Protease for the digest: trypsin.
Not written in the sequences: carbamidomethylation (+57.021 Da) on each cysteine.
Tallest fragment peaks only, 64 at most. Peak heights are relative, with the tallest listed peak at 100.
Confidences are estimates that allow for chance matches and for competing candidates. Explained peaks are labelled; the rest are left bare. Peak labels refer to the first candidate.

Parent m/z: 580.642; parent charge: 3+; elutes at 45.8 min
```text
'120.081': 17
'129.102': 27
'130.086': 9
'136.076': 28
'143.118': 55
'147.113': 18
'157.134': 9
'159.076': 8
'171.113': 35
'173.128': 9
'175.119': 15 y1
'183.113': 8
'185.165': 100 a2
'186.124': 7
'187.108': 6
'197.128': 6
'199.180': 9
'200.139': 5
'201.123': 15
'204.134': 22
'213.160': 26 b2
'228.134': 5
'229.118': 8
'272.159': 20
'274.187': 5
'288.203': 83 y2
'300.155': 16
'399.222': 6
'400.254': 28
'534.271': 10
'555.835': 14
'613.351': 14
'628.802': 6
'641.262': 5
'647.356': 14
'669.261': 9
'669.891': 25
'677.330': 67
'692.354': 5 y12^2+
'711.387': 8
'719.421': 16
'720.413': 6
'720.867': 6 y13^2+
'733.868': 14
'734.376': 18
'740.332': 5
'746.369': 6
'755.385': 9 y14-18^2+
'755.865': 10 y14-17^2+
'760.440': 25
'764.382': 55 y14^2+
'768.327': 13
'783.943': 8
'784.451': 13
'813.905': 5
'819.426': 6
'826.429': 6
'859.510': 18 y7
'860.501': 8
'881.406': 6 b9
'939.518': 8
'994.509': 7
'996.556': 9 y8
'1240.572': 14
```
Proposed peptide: IVSGGTDNHLMLVDLR (99%)
Molecular formula: C74H126N22O24S
Theoretical neutral mass: 1738.9036 Da
Backbone bonds with an ion: 7 of 15
Specificity: one end was not made by the enzyme